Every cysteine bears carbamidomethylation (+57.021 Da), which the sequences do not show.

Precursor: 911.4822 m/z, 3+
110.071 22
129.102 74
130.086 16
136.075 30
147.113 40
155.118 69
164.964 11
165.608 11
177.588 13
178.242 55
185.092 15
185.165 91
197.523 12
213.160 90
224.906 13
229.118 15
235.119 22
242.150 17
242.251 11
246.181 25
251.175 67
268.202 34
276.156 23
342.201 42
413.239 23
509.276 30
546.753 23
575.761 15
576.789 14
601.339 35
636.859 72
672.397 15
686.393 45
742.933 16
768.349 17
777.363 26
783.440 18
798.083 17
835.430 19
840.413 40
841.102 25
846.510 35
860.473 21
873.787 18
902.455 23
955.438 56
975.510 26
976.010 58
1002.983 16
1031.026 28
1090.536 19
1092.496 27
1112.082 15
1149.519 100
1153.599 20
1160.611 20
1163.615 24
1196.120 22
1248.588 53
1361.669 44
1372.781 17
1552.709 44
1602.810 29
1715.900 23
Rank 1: IVEAGGKQPHLAAVLVGHDGGSETYVK
Confidence: almost certain, 99%
Could also be: none
PTMs: none
Error: -1.7 ppm
Intensity explained: 66%
Bond coverage: 18 of 26
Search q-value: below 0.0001
Source protein: Bifunctional protein FolD (folD, A0A0S3UI34)
Location: 26-52
Residues the ladder does not order: G5-Q8, P9-H10, G20-E23, T24-Y25
Fragment annotation:
110.071 22 Imm-H
129.102 74 y1-18
130.086 16 y1-17
136.075 30 Imm-Y
147.113 40 y1
155.118 69 ?
164.964 11 ?
165.608 11 ?
177.588 13 ?
178.242 55 ?
185.092 15 ?
185.165 91 a2
197.523 12 ?
213.160 90 b2
224.906 13 ?
229.118 15 int. VE
235.119 22 int. PH
242.150 17 int. AAV
242.251 11 ?
246.181 25 y2
251.175 67 ?
268.202 34 ?
276.156 23 ?
342.201 42 b3
413.239 23 b4
509.276 30 b10^2
546.753 23 y10^2
575.761 15 ?
576.789 14 ?
601.339 35 b12^2
636.859 72 b13^2
672.397 15 ?
686.393 45 b14^2
742.933 16 b15^2
768.349 17 ?
777.363 26 ?
783.440 18 b8
798.083 17 ?
835.430 19 ?
840.413 40 y8
841.102 25 ?
846.510 35 ?
860.473 21 ?
873.787 18 y26^3
902.455 23 ?
955.438 56 y9
975.510 26 y19^2
976.010 58 y19^2 M+1
1002.983 16 ?
1031.026 28 y20-17^2
1090.536 19 ?
1092.496 27 y10
1112.082 15 b23^2
1149.519 100 y11
1153.599 20 b24-18^2
1160.611 20 y23^2
1163.615 24 ?
1196.120 22 y24^2
1248.588 53 y12
1361.669 44 y13
1372.781 17 ?
1552.709 44 ?
1602.810 29 y16
1715.900 23 y17

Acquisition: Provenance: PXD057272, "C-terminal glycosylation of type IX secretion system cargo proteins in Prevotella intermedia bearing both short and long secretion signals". Taxon: Prevotella intermedia ATCC 25611 = DSM 20706. Experimental condition: strain: ATCC 25611; medium: brain-heart infusion and tryptic soy broth with hemin, vitamin K and cysteine; time: 24 h growth. The peptides result from digestion with trypsin. Tandem mass spectra were obtained on Orbitrap Fusion Lumos.